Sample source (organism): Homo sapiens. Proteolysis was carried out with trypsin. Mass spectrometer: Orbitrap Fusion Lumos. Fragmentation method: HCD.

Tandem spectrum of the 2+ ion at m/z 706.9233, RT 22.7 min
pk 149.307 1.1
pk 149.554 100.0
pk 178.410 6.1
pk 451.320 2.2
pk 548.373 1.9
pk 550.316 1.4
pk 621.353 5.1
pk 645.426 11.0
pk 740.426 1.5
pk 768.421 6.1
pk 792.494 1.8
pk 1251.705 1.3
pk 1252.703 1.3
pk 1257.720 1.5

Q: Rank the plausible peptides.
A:
* [TMTpro]-SSAAFPPK[TMTpro]	confident

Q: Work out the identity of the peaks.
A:
| m/z | ion |
|---|---|
| 645.426 | y3 |
| 768.421 | b5 |
| 621.353 | b4 |
| 451.320 | y1 |
| 548.373 | y2 |
| 792.494 | y4 |
| 740.426 | a5 |
| 550.316 | b3 |